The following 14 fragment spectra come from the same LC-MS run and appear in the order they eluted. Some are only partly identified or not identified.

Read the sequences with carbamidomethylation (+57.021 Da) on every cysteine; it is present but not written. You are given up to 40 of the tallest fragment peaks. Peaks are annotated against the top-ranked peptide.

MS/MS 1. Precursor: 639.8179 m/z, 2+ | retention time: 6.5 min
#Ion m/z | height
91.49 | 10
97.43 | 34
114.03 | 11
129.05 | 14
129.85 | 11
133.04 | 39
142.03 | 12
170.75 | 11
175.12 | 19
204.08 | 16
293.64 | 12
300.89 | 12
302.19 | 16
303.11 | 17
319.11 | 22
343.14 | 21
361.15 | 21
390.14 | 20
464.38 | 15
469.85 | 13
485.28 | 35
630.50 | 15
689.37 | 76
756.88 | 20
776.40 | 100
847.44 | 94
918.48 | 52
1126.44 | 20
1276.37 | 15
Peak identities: none
Proposed peptides: unidentified

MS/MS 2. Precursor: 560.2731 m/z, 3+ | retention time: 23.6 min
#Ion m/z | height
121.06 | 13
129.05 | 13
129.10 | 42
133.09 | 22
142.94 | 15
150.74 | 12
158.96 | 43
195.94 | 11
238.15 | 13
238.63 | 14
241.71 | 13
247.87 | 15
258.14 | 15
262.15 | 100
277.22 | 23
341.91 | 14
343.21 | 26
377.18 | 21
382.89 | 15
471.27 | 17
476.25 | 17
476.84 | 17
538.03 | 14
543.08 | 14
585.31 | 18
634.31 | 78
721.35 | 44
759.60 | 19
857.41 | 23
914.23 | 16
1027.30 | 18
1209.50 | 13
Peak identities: y2 +SR at 262.15, y3 +D at 377.18, y4 +V at 476.25, y4²⁺ at 238.63, y6 +GT at 634.31, y7 +S at 721.35, b9 at 857.41, int GTV at 258.14
Proposed peptides:
1. GKQVSGEGNTSGTVDSR, probability 90%

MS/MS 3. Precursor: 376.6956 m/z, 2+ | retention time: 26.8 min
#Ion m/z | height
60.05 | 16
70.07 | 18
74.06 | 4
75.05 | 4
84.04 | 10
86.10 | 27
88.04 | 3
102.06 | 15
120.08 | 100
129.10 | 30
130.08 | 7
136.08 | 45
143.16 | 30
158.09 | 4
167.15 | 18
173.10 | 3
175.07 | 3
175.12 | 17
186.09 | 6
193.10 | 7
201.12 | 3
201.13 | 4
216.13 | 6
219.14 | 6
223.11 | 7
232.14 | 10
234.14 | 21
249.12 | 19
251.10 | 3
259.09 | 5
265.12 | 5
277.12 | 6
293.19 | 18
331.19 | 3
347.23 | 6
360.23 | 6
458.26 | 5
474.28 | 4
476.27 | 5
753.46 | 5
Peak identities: none
Proposed peptides: no peptide assigned

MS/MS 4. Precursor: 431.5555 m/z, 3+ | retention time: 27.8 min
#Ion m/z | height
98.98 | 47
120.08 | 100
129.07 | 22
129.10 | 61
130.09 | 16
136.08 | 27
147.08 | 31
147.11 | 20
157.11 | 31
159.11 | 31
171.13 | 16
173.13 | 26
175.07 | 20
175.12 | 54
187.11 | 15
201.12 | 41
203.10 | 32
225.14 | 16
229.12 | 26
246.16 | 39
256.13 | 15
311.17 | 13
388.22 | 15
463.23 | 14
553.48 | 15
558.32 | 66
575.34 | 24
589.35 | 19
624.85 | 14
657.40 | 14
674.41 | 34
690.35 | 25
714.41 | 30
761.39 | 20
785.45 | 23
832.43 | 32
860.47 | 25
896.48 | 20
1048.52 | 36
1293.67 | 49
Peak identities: none
Proposed peptides: not identified

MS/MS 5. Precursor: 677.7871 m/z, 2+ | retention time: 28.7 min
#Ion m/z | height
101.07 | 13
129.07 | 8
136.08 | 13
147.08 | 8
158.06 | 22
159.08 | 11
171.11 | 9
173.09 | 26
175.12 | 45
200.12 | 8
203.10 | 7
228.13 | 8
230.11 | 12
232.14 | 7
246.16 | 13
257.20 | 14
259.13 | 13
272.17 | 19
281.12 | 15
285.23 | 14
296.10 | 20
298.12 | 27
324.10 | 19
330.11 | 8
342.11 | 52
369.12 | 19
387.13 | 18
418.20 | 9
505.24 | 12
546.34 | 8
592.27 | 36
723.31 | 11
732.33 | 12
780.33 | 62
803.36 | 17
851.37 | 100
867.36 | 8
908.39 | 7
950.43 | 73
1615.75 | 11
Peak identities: none
Proposed peptides: unidentified

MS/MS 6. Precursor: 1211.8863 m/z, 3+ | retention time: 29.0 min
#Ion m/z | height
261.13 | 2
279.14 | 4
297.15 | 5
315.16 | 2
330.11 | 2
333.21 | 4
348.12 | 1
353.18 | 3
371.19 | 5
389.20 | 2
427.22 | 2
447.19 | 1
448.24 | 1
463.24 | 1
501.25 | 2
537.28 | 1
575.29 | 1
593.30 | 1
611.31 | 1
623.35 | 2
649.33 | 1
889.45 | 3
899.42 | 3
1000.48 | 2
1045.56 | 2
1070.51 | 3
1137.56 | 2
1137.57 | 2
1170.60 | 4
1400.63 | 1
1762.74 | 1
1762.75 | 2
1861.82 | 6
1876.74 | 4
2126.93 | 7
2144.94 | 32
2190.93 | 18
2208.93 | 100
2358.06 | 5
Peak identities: none
Proposed peptides: unassigned

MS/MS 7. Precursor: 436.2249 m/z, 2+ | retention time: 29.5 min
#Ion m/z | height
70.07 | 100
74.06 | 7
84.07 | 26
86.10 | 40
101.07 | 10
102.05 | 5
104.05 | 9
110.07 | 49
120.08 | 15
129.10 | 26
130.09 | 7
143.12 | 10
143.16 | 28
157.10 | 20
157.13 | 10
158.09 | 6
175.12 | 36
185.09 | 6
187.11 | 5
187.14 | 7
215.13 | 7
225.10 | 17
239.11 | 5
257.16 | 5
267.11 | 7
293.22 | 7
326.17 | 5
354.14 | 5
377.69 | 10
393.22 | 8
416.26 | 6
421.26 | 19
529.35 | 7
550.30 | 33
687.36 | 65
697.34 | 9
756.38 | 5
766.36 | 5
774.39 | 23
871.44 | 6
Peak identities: none
Proposed peptides: unidentified

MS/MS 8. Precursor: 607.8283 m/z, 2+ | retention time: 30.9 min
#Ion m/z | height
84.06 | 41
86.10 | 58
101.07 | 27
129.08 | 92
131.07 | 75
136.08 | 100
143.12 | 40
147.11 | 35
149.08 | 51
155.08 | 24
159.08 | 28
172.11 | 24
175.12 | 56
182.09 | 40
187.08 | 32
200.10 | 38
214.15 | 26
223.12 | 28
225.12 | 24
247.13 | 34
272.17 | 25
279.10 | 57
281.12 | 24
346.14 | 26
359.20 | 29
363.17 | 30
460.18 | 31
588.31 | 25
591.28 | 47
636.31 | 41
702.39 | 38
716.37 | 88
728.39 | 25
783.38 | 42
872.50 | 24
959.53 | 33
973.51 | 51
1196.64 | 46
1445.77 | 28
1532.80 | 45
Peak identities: y1 +R at 175.12, y6 at 702.39, y8 +GL at 872.50, y9 +S at 959.53, b2 +TG at 159.08, imm(L/I) at 86.10, imm(Q) at 101.07
Proposed peptides:
1. TGPSGLTQNAIR, probability 90%

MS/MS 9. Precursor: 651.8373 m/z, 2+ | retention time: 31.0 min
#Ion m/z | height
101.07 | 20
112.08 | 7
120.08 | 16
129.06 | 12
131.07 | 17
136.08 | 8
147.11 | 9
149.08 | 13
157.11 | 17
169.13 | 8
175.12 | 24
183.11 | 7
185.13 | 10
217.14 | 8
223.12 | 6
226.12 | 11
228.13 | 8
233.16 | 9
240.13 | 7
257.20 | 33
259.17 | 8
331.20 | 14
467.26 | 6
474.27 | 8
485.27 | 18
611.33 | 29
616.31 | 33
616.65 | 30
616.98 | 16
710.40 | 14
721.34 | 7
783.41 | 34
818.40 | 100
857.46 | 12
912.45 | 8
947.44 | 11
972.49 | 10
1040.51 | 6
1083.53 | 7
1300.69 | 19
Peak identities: y1 +R at 175.12, y6 at 721.34, y7 +P at 818.40, y8 +E at 947.44, b2 +LN at 228.13, b4 +KE at 485.27, y1-H2O at 157.11, b4-H2O at 467.26, imm(F) at 120.08
Proposed peptides:
1. LNKEPPNMGFR, probability 90%

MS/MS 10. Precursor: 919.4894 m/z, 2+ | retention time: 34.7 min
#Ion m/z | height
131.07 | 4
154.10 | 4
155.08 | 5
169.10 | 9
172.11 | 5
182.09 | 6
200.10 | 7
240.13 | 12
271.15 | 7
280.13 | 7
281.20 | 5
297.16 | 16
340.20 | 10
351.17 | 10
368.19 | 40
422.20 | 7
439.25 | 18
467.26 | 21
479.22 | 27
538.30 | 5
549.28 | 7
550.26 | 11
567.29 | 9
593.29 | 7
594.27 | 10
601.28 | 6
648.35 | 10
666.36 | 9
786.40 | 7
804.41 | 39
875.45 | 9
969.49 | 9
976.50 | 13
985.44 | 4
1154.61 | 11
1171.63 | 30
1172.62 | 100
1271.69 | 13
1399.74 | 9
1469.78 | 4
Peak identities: none
Proposed peptides: no confident match
Part of the spectrum fits: QAPAAGAVPVTAPITSSNGK [z=2] - b2 at 200.10, b3 at 297.16, b4 at 368.19, b7 at 567.29, y6 at 593.29, b8 at 666.36, y12 at 1171.63

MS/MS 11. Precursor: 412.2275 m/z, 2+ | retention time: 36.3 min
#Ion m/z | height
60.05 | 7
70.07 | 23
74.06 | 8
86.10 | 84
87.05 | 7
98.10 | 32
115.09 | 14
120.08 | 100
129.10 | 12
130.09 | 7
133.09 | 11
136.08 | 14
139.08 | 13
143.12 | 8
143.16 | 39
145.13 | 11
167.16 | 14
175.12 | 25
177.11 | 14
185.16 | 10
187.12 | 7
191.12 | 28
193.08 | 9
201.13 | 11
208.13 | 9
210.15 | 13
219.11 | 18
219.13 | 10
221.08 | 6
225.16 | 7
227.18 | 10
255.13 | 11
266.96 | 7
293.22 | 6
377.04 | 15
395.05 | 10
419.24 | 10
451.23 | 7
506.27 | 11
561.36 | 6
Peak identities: y1 +R at 175.12, y3 +PF at 419.24, y4 +S at 506.27, b2 +FA at 219.11, a2 at 191.12, imm(P) at 70.07, imm(F) at 120.08
Proposed peptides:
1. FAVSPFR, probability 70%
2. something else, probability 30%

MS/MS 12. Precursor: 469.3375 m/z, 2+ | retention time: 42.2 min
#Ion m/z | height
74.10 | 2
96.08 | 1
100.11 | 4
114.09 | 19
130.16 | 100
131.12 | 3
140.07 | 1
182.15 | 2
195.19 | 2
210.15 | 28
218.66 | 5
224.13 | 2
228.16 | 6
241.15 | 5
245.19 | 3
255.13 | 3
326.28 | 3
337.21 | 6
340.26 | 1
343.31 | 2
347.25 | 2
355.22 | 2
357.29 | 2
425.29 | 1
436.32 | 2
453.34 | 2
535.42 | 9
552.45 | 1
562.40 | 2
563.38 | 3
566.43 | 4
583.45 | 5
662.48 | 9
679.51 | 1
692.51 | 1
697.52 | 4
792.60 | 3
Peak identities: none
Proposed peptides: unassigned

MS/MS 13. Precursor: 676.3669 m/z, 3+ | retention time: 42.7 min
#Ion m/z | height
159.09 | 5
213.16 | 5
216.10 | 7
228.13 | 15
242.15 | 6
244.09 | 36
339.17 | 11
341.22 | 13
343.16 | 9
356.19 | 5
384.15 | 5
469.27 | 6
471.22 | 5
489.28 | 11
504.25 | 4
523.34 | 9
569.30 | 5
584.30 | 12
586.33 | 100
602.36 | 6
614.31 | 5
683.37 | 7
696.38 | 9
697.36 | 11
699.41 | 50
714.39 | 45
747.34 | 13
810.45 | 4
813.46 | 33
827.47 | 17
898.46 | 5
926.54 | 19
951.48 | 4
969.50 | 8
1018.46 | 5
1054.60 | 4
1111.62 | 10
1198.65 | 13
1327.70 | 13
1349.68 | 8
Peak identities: none
Proposed peptides: no confident match

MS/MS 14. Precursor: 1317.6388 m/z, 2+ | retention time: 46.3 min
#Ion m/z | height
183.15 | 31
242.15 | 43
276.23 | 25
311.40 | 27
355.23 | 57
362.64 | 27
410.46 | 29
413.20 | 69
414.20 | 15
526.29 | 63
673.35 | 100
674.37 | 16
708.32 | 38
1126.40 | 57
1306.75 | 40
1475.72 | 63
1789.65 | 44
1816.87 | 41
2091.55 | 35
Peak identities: none
Proposed peptides: no confident match

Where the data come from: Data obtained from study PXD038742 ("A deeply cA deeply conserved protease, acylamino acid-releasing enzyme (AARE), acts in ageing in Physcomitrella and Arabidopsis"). Conditions of this sample: organism: Physcomitrella patens. Peptides were produced with trypsin as the protease. Acquisition was done on Q Exactive.